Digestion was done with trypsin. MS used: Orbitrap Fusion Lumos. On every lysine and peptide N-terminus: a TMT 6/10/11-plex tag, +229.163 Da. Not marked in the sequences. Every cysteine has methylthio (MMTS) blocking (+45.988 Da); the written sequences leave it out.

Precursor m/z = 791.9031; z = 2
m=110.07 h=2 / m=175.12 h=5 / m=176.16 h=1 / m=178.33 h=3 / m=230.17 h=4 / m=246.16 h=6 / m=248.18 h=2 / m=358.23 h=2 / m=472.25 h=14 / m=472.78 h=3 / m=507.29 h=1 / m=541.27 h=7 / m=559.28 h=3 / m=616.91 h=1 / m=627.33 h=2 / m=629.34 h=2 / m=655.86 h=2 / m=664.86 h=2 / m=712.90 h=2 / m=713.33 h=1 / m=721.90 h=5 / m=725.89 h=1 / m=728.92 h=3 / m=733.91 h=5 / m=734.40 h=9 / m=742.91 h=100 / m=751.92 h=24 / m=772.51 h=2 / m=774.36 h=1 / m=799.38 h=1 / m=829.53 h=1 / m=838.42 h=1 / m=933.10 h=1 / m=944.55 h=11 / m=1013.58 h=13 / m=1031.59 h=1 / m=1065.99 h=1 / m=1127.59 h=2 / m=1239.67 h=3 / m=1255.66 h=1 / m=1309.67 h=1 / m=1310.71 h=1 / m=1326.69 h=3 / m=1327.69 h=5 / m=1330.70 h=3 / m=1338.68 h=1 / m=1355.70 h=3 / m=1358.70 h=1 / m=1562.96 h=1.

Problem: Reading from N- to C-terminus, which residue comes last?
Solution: It is arginine (R).

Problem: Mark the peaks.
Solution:
  175.12 y1+
  246.16 y2+
  472.25 y4+
  358.23 b1+
  772.51 b3+
  829.53 b4+
  944.55 b5+
  472.78 b5++
  541.27 y5-H3PO4+
  713.33 y7-H3PO4+
  1127.59 y9-H3PO4+
  1013.58 b6-H3PO4+
  507.29 b6-H3PO4++
  1239.67 b8-H3PO4+
  1310.71 b9-H3PO4+
  655.86 b9-H3PO4++
  742.91 precursor-H3PO4++
  230.17 cleaved tag

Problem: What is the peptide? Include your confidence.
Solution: QGKGDS[+79.9663]PEAR, probability 99%

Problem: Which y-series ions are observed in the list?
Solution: y1, y2 and y4.

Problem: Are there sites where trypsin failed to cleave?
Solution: Cleavage did not occur after K3; the total is 1.

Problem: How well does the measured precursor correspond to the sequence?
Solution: Since the calculated m/z is 791.9032, the error works out to -0.1 ppm.

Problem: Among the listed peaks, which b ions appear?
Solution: b1, b3, b4 and b5.